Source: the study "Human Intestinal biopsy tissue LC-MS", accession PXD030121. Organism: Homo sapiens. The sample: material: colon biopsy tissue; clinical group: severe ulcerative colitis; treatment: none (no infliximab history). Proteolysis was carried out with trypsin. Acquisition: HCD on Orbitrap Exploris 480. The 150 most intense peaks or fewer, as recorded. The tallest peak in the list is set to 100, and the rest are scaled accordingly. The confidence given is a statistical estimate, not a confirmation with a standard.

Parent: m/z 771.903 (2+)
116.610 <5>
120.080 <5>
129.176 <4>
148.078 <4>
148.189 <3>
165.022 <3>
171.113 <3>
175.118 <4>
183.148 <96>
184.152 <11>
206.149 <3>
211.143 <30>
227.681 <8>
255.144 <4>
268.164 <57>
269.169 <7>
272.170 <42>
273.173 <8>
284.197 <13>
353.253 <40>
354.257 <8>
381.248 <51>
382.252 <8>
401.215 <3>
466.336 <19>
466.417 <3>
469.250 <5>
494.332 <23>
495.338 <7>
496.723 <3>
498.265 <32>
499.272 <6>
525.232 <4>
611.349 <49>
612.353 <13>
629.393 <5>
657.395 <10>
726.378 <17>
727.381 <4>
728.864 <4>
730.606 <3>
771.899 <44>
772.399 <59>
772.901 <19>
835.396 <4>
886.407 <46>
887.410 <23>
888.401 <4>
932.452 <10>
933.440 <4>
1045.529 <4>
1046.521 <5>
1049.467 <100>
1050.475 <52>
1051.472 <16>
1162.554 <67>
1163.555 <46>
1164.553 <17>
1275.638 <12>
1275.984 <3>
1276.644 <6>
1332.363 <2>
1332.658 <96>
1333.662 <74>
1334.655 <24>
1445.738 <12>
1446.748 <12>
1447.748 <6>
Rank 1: PIGLLYC[Carbamidomethyl]DLPEPR
Probability correct: 0.99
PTMs: carbamidomethylation on C7 | Elemental formula: C70H111N17O20S | Calculated mass: 1541.7912 Da | Explained intensity: 94% | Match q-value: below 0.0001 | Source protein: Serotransferrin (TF, P02787) | Residues: 150-162 | Species: Homo sapiens | Neutral mass: 1541.791 Da | Residues the ladder does not order: none
Ion assignments: y1+ at 175.12 | y2+ at 272.17 | y3+ at 401.22 | y4+ at 498.27 | y5+ at 611.35 | y6+ at 726.38 | y7+ at 886.41 | y8+ at 1049.47 | y8++ at 525.23 | y9+ at 1162.55 | y10+ at 1275.64 | y11+ at 1332.66 | y12+ at 1445.74 | b2+ at 211.14 | b3+ at 268.16 | b4+ at 381.25 | b5+ at 494.33 | b6+ at 657.40 | b8+ at 932.45 | b9+ at 1045.53 | y2-NH3+ at 255.14 | a2+ at 183.15 | a4+ at 353.25 | a5+ at 466.34 | parent++ at 771.90 | internal IG at 171.11 | internal IGL at 284.20 | a2+ M+1 at 184.15 | b3+ M+1 at 269.17 | y2+ M+1 at 273.17 | a4+ M+1 at 354.26 | b4+ M+1 at 382.25 | b5+ M+1 at 495.34 | y4+ M+1 at 499.27 | y5+ M+1 at 612.35 | y6+ M+1 at 727.38 | parent++ M+1 at 772.40 | parent++ M+2 at 772.90 | y7+ M+1 at 887.41 | y8+ M+1 at 1050.48 | y8+ M+2 at 1051.47 | y9+ M+1 at 1163.56 | y9+ M+2 at 1164.55 | y10+ M+1 at 1276.64 | y11+ M+1 at 1333.66 | y11+ M+2 at 1334.66 | y12+ M+1 at 1446.75 | y12+ M+2 at 1447.75